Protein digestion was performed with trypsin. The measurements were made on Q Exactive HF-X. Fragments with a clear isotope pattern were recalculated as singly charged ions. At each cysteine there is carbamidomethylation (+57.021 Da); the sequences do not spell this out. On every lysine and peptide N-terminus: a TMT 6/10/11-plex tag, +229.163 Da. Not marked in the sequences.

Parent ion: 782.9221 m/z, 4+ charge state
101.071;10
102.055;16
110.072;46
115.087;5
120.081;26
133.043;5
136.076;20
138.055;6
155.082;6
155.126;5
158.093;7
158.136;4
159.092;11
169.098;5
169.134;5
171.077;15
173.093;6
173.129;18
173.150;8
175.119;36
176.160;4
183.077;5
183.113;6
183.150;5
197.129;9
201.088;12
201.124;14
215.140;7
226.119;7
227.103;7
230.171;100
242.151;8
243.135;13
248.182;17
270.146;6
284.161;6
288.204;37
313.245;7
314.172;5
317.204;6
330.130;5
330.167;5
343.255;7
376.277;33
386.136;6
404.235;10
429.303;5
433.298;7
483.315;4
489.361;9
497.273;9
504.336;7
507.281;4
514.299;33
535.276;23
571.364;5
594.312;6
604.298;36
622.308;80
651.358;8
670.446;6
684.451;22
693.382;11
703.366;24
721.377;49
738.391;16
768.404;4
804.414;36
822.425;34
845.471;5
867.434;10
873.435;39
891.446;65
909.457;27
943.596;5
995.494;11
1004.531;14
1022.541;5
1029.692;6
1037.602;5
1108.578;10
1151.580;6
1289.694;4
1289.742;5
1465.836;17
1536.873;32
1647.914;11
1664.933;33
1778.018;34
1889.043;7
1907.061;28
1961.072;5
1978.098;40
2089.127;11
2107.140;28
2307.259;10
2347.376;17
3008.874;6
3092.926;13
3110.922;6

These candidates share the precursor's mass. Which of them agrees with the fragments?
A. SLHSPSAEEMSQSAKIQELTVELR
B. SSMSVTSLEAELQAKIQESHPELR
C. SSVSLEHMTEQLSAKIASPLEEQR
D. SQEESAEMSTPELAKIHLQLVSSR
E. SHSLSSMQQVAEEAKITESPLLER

Choose B, SSMSVTSLEAELQAKIQESHPELR.

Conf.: very strong, 99%
Assignments: 230.171 (tag ion), 622.308 (b4), 891.446 (b7-H2O), 721.377 (b5), 110.072 (imm(H)), 1978.098 (y15), 288.204 (y2), 604.298 (b4-H2O), 175.119 (y1), 804.414 (b6-H2O), 822.425 (b6), 1778.018 (y13), 514.299 (y4), 1664.933 (y12), 1536.873 (y11), 2107.140 (y16), 1907.061 (y14), 909.457 (b7), 703.366 (b5-H2O), 535.276 (b3), 173.129 (int. VT-CO), 1465.836 (y10), 738.391 (y6), 102.055 (imm(E)), 1004.531 (b8-H2O), 201.124 (int. VT), 243.135 (int. LE), 201.088 (int. EA), 1647.914 (y12-NH3), 2089.127 (y16-H2O), 995.494 (y8), 693.382 (a5), 867.434 (y7), 2307.259 (y18), 1108.578 (y9), 101.071 (imm(Q)), 404.235 (b2), 497.273 (y4-NH3), 651.358 (y5), 242.151 (int. LQ), 215.140 (int. LE-CO), 227.103 (int. PE), 1889.043 (y14-H2O), 158.093 (y1-NH3), 173.093 (int. EA-CO), 670.446 (int. LQAK), 183.113 (int. VT-H2O), 594.312 (a4), 317.204 (b1), 1151.580 (b9), 330.167 (int. SLE), 1961.072 (y15-NH3), 314.172 (int. LEA), 183.077 (int. EA-H2O), 1022.541 (b8), 330.130 (int. EAE), 429.303 (int. AK), 507.281 (a3)